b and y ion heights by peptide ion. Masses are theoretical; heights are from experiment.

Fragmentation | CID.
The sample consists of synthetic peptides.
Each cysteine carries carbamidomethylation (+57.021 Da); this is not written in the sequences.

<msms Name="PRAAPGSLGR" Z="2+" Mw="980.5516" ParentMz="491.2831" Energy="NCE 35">
<peak_mz>175.1190 232.1404 245.1426 247.1477 254.1611 275.6584 293.6690 319.1745 325.1983 329.1876 345.2245 364.7061 375.7165 396.2354 404.2272 432.2565 442.7567 550.3096 586.3307 637.3416 657.3679 728.4050 750.4257 807.4471</peak_mz>
<RelativeIntensity>13.0 3.0 3.0 4.0 35.0 3.0 9.0 4.0 8.0 2.0 6.0 2.0 5.0 20.0 6.0 8.0 14.0 8.0 59.0 17.0 26.0 100.0 18.0 29.0</RelativeIntensity>
<ion>"y1" "y2" "y5^2" "b5^2" "b2" "b6^2" "y6^2" "b7^2" "b3" "y7^2" "y3" "y8^2" "b8^2" "b4" "b9^2" "y4" "y9^2" "b6" "y6" "b7" "y7" "y8" "b8" "b9"</ion>
</msms>

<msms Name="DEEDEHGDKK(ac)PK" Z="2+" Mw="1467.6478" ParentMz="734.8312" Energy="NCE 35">
<peak_mz>244.1656 245.0768 374.1194 414.2711 426.2403 464.1518 489.1464 490.7616 542.3661 548.2751 612.7964 618.1890 657.3930 661.7784 677.3177 714.4145 755.2479 812.2693 851.4734 927.2963 980.5160 1055.3912 1095.5430 1224.5854 1225.4967</peak_mz>
<RelativeIntensity>31.0 13.0 5.0 30.0 13.0 2.0 10.0 30.0 92.0 38.0 57.0 13.0 11.0 16.0 99.0 52.0 24.0 13.0 44.0 100.0 18.0 19.0 4.0 1.0 19.0</RelativeIntensity>
<ion>"y2" "b2" "b3" "y3" "y7^2" "b8^2" "b4" "y8^2" "y4" "y9^2" "y10^2" "b5" "y5" "b11^2" "y11^2" "y6" "b6" "b7" "y7" "b8" "y8" "b9" "y9" "y10" "b10"</ion>
</msms>

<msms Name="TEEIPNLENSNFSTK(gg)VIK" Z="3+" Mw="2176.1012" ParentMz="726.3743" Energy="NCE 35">
<peak_mz>231.0975 360.1401 473.2242 569.3168 626.3382 690.8595 789.4828 852.9494 909.4915 909.9288 974.0128</peak_mz>
<RelativeIntensity>4.0 9.0 7.0 2.0 1.0 2.0 1.0 100.0 7.0 8.0 14.0</RelativeIntensity>
<ion>"b2" "b3" "b4" "y9^2" "y10^2" "y11^2" "y6" "y14^2" "y15^2" "b15^2" "y16^2"</ion>
</msms>

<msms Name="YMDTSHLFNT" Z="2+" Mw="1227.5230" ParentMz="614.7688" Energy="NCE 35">
<peak_mz>234.1084 295.1111 381.1768 410.1380 494.2609 498.2182 511.1857 533.2371 555.2397 598.2177 631.3198 718.3519 735.2767 819.3995 848.3607 934.4265 995.4291 1065.4669 1109.4720</peak_mz>
<RelativeIntensity>6.0 6.0 1.0 2.0 2.0 2.0 3.0 12.0 100.0 2.0 2.0 2.0 4.0 3.0 4.0 20.0 20.0 1.0 9.0</RelativeIntensity>
<ion>"y2" "b2" "y3" "b3" "y4" "b8^2" "b4" "y9^2" "b9^2" "b5" "y5" "y6" "b6" "y7" "b7" "y8" "b8" "y9" "b9"</ion>
</msms>

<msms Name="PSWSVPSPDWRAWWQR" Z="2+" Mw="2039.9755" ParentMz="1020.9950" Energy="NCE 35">
<peak_mz>371.1714 458.2034 489.2568 557.2719 654.3246 675.3362 683.8306 741.3566 742.8627 746.3733 792.3969 835.9130 838.4094 902.4744 928.9526 933.9391 953.4363 972.4686 1088.5537 1203.5807 1295.6167 1300.6334 1366.6538 1387.6654 1484.7181 1552.7332 1738.8125 1866.8711</peak_mz>
<RelativeIntensity>2.0 4.0 2.0 10.0 1.0 4.0 4.0 1.0 15.0 9.0 4.0 3.0 1.0 2.0 7.0 13.0 27.0 5.0 100.0 1.0 4.0 2.0 2.0 1.0 8.0 2.0 1.0 7.0</RelativeIntensity>
<ion>"b3" "b4" "y3" "b5" "b6" "y4" "b12^2" "b7" "y11^2" "y5" "y12^2" "y13^2" "b8" "y6" "y14^2" "b15^2" "b9" "y15^2" "y7" "y8" "b11" "y9" "b12" "y10" "y11" "b13" "b14" "b15"</ion>
</msms>